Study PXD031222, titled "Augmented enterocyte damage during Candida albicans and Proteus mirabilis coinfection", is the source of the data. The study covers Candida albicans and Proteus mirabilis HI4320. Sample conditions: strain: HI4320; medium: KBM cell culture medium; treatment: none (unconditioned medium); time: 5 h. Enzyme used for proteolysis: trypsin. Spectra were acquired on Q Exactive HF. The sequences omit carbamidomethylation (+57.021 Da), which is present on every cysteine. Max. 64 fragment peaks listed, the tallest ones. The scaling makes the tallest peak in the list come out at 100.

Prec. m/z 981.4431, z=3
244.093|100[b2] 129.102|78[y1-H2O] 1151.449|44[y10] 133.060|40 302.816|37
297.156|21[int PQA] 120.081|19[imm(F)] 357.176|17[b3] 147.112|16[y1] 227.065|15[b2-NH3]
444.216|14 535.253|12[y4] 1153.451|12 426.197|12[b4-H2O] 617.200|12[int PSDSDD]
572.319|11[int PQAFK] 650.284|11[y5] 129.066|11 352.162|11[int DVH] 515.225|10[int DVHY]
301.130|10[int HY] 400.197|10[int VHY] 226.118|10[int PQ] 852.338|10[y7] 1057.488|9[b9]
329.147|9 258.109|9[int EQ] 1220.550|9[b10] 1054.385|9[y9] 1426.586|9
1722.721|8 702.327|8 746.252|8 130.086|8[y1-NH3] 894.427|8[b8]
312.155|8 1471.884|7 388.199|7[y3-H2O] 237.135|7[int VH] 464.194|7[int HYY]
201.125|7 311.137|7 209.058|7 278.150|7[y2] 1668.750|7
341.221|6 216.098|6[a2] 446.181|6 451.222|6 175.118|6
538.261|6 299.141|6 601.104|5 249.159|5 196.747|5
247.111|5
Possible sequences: {"DQLSVDVHYYPQAFKPSDSDDEQMK": "confident, 99%"}
PTMs: none
Theoretical neutral mass: 2941.3076 Da
Mass error: -0.0 ppm
Intensity explained: 67%
Backbone bonds with an ion: 12 of 24
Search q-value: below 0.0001
Protein match: MltA-interacting protein (mipA, B4EXT9)
Protein's organism: Proteus mirabilis
Measured neutral mass: 2941.307 Da
Order not shown by the fragments: D1-Q2, S4-H8, P11-K15, S17-D18, S19-D20, E22-Q23